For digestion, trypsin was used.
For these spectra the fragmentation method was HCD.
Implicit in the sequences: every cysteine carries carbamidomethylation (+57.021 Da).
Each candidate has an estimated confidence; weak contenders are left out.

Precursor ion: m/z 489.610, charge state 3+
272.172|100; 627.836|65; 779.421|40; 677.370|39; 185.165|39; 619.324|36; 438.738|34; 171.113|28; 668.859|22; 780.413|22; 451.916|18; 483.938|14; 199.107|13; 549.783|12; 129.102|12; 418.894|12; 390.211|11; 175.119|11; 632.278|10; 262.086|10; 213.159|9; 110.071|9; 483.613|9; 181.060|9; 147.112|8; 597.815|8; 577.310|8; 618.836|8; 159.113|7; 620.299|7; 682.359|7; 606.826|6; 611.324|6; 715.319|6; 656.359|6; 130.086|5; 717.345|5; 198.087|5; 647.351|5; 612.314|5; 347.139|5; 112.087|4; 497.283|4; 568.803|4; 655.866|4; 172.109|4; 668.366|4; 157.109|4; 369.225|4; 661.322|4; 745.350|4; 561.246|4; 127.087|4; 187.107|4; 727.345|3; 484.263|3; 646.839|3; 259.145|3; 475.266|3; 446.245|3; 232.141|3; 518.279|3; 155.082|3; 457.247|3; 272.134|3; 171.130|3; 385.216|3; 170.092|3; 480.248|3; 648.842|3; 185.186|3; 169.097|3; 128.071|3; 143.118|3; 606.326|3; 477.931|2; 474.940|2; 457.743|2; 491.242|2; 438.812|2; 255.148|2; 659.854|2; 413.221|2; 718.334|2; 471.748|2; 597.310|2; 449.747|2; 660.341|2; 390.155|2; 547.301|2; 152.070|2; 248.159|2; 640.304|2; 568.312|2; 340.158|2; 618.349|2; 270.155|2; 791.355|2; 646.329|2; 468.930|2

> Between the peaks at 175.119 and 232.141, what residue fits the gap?
It works out to 57.022, which fits glycine (G) (residue mass 57.021).

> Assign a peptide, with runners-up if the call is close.
1) IVTTHIREREGR	99%

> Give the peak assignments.
mz,ion
110.071,imm(H)
112.087,imm(R-NH3)
157.109,y1-H2O
175.119,y1
185.165,a2
213.159,b2
232.141,y2
259.145,y4(2+)
418.894,y10(3+)
449.747,y7-NH3(2+)
451.916,y11(3+)
483.938,precursor-NH3(3+)
518.279,y8-NH3(2+)
568.312,y9-H2O(2+)
568.803,y9-NH3(2+)
577.310,y9(2+)
618.349,b10(2+)
618.836,y10-H2O(2+)
619.324,y10-NH3(2+)
627.836,y10(2+)
646.329,y5
668.366,y11-H2O(2+)
668.859,y11-NH3(2+)
677.370,y11(2+)